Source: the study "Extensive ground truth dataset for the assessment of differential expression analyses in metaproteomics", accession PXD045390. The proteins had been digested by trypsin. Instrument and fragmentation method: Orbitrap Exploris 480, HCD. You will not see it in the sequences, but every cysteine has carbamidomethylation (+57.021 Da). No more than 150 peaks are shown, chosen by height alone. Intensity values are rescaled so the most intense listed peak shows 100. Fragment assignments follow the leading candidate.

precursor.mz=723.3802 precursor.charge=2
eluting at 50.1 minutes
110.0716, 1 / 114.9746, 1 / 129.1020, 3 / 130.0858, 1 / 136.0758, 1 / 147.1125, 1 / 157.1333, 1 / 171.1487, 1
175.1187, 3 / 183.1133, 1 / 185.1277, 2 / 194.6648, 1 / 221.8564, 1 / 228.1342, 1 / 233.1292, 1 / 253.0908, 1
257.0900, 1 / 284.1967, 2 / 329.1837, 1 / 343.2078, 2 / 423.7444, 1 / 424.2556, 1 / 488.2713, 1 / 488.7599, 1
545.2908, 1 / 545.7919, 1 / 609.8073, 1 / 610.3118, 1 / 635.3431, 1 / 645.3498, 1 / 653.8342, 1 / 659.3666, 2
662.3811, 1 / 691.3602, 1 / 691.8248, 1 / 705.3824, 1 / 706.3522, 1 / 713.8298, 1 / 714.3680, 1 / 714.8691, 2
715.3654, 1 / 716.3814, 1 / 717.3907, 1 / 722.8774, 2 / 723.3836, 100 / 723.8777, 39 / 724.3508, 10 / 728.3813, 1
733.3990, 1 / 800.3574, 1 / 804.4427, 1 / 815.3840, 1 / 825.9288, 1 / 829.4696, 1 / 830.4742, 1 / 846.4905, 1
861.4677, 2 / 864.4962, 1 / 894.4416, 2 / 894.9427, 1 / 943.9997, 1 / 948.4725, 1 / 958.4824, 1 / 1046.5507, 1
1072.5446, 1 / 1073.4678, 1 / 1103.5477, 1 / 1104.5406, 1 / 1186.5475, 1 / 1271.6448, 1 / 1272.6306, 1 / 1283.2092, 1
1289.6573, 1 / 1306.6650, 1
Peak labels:
immonium Y 136.0758
y1 175.1187
b3 228.1342
y3 343.2078
y7²⁺ 423.7444
y8²⁺ 488.2713
y9²⁺ 545.2908
y9²⁺ isotope 545.7919
y10²⁺ 609.8073
y10²⁺ isotope 610.3118
y5-NH3 645.3498
y5 662.3811
parent-H2O²⁺ 714.3680
parent-NH3²⁺ 714.8691
parent-NH3²⁺ isotope 715.3654
y6-NH3 716.3814
y6-NH3 isotope 717.3907
y6 733.3990
y7-NH3 829.4696
y7-NH3 isotope 830.4742
y7 846.4905
y9-NH3 1072.5446
b10 1103.5477
b12 1271.6448
Assignment: GAVENEIAYRPAR
Estimated confidence: 0.99
Competing matches: nothing close
Elemental formula: C62H100N20O20; Monoisotopic mass: 1444.7423 Da; Error: +2.5 ppm; Matched intensity: 11%; Bonds covered: 8 of 12; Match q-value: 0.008; Neutral mass: 1444.746 Da
Probably mixed in: IAVVHDKTPYGQGLADETKK [z=3] - y1 147.1125, b2 185.1277, b3 284.1967, y6 691.3602, y7 804.4427, y8 861.4677, b8 864.4962, y10 1046.5507, y12 1306.6650